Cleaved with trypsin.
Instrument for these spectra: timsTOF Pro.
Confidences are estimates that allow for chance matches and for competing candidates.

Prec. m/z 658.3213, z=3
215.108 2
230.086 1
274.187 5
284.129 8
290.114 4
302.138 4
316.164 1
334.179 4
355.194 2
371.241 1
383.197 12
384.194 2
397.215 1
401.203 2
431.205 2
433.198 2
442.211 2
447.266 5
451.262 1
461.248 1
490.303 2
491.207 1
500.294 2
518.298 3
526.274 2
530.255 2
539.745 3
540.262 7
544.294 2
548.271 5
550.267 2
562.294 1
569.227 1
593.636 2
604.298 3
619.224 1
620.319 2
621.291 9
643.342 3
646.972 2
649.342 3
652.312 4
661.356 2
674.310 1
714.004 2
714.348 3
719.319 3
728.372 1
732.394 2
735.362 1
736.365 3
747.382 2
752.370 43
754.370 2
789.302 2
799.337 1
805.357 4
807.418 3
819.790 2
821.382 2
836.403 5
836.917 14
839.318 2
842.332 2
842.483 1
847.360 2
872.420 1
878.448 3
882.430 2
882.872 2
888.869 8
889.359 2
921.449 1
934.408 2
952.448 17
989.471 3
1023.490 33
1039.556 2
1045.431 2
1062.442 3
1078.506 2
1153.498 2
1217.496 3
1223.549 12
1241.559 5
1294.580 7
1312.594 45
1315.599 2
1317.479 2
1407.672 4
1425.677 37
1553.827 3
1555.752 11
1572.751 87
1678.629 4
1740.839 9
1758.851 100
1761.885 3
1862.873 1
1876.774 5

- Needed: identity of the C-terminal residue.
  R (arginine).

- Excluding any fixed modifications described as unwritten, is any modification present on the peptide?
  Yes. The peptide carries the following: dioxidation on W8.

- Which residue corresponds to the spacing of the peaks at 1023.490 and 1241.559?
  The step is 218.069; tryptophan (W) with dioxidation has residue mass 218.069 and matches it.

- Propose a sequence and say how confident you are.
  DVSVFLAW(+31.99)AAEPEHDVR
Match confidence: highly likely

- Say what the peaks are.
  [(274.187, "y(2)"), (284.129, "b(3)-H2O"), (290.114, "AW(+31.99) internal"), (302.138, "b(3)"), (316.164, "SVF-H2O internal"), (334.179, "SVF internal"), (383.197, "b(4)-H2O"), (401.203, "b(4)"), (526.274, "y(4)"), (530.255, "b(5)-H2O"), (548.271, "b(5)"), (550.267, "FLAW(+31.99) internal"), (643.342, "b(6)-H2O"), (652.312, "precursor-H2O+++"), (661.356, "b(6)"), (732.394, "b(7)"), (752.370, "y(6)"), (836.403, "y(14)++"), (952.448, "y(8)"), (1023.490, "y(9)"), (1223.549, "y(10)-H2O"), (1241.559, "y(10)"), (1294.580, "y(11)-H2O"), (1312.594, "y(11)"), (1407.672, "y(12)-H2O"), (1425.677, "y(12)"), (1572.751, "y(13)"), (1740.839, "y(15)-H2O"), (1758.851, "y(15)")]

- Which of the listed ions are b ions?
  b3, b4, b5, b6 and b7.

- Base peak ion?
  That's y(15) at m/z 1758.851, in other words the last 15 residues (SVFLAWAAEPEHDVR), charge 1+.

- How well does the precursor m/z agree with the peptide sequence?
  The expected m/z is 658.3182, making the error +4.8 ppm.

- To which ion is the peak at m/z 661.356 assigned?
  The peak at m/z 661.356 belongs to b(6), i.e. the first 6 residues (DVSVFL), charge 1+.